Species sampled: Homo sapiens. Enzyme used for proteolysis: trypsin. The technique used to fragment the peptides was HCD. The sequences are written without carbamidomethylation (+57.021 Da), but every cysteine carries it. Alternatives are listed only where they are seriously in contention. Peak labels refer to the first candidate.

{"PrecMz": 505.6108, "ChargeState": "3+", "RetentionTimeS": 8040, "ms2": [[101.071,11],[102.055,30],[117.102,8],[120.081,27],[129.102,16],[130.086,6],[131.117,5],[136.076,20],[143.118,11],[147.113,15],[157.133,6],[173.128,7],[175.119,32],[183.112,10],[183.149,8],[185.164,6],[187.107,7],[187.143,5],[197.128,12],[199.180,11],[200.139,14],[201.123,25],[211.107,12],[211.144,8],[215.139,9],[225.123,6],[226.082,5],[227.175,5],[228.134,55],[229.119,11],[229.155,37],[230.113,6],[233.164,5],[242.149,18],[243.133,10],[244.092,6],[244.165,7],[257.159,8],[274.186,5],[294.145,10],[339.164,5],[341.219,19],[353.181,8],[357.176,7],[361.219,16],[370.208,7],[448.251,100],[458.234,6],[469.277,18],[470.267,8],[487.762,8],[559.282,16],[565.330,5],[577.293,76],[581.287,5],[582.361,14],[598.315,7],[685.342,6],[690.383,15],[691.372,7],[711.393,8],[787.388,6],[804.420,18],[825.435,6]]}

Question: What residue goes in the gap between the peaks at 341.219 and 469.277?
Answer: Between the peaks lies a gap of 128.058, matching glutamine (Q), for which the residue mass is 128.059.

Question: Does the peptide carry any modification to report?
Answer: No.

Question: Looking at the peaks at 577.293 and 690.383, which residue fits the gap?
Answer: Gap 113.090: leucine or isoleucine (L/I), residue mass 113.084.

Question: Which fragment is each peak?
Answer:
y4 448.25
y5 577.29
b2 228.13
y1 175.12
Imm-E 102.06
b3 341.22
y7 804.42
int. QI 242.15
b4 469.28
y5-18 559.28
y3 361.22
y6 690.38
a2 200.14
b5 582.36
b2-17 211.11
Imm-Q 101.07
int. LE 243.13
int. LE-28 215.14
y2-17 257.16
int. LEN 357.18
int. QIQ 370.21
int. SV 187.11
y8-18^2 458.23
int. LE-18 225.12
y7-17 787.39
int. EN 244.09
y2 274.19
int. EN-18 226.08
b5-17 565.33
int. LEN-18 339.16

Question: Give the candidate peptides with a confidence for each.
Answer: VQIQLENLESSVR
Est. probability: 99%
Also possible: none in contention

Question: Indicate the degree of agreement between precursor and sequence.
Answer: Error +0.4 ppm vs. calculated m/z 505.6106.

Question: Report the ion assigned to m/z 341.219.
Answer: The ion at m/z 341.219 is b3, corresponding to the first 3 residues (VQI), charge 1+.